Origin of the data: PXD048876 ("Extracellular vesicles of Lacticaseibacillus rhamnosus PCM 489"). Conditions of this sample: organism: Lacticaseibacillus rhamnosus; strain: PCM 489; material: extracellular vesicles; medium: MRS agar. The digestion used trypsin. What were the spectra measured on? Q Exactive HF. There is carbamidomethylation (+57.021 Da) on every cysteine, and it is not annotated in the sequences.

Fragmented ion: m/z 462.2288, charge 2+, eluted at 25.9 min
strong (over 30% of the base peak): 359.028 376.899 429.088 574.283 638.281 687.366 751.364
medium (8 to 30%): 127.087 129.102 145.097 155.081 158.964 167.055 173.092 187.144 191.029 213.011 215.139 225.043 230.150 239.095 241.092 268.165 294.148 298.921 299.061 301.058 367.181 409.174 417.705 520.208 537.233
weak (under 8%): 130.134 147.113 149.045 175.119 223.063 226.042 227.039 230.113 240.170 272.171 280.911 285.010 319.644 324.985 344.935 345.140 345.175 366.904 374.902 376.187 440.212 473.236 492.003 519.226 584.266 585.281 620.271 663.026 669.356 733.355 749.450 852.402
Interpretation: ATLTQDM(+15.99)K (confidence 0.99)
Mods: oxidation on M7
Chemical formula: C37H66N10O15S
Precursor mass error: +0.1 ppm
Matched intensity: 49%
Precursor neutral mass: 922.443 Da
Order not shown by the fragments: A1-T2
Explained peaks: 638.281 -> y5, 751.364 -> y6, 687.366 -> y6-CH4SO, 574.283 -> y5-CH4SO, 294.148 -> y2, 173.092 -> b2, 145.097 -> a2, 537.233 -> y4, 268.165 -> b3-H2O, 409.174 -> y3, 230.150 -> y2-CH4SO, 155.081 -> b2-H2O, 417.705 -> y7-H2O++, 520.208 -> y4-NH3, 129.102 -> y1-H2O, 367.181 -> y6-H2O++, 473.236 -> y4-CH4SO, 733.355 -> y6-H2O, 345.140 -> internal TQD, 620.271 -> y5-H2O, 519.226 -> y4-H2O, 376.187 -> y6++, 345.175 -> y3-CH4SO, 319.644 -> y5++, 147.113 -> y1